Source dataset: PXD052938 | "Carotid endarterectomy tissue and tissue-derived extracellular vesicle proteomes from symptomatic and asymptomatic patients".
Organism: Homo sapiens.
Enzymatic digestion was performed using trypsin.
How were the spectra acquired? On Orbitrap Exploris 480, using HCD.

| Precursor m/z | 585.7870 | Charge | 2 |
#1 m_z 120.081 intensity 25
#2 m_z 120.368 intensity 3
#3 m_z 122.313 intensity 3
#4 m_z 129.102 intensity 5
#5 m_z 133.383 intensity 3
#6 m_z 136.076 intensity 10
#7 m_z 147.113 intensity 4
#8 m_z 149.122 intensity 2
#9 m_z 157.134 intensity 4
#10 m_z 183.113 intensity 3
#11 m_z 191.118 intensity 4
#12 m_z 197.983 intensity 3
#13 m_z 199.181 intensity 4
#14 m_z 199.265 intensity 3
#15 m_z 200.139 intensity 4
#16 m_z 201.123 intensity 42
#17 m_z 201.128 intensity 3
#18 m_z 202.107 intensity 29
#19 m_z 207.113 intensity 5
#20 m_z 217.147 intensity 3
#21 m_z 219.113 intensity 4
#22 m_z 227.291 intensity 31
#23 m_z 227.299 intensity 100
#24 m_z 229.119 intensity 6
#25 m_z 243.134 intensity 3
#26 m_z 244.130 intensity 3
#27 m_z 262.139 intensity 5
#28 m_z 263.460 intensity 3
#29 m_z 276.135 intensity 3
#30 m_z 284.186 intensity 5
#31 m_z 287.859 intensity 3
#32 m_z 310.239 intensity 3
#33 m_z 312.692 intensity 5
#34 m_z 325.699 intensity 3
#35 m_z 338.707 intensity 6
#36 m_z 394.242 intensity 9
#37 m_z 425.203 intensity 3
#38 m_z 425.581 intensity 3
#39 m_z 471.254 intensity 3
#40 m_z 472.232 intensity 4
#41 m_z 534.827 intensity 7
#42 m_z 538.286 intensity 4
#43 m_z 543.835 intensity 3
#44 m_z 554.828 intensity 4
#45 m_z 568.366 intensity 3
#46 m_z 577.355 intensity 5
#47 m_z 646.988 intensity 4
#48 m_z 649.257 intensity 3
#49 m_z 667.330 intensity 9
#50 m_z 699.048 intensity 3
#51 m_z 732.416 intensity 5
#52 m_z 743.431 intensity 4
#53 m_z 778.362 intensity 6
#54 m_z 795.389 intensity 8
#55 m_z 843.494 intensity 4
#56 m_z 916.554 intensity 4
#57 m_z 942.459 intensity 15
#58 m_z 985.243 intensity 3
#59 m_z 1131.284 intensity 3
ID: DIFQEIYDK, 99%
Chemical formula: C54H79N11O18 | Theoretical neutral mass: 1169.5605 Da | Intensity explained: 31% | Bond coverage: 7 of 8 | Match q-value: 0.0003 | Protein: Isocitrate dehydrogenase [NADP] cytoplasmic (IDH1, O75874) | Protein positions: 225-233 | Protein's organism: Homo sapiens | Order taken from the database: D1-I2
Interpreted peaks: 120.081 -> imm(F), 129.102 -> y1-H2O+, 136.076 -> imm(Y), 147.113 -> y1+, 201.123 -> a2+, 229.119 -> b2+, 244.130 -> y2-H2O+, 262.139 -> y2+, 425.203 -> y3+, 538.286 -> y4+, 667.330 -> y5+, 778.362 -> y6-NH3+, 795.389 -> y6+, 942.459 -> y7+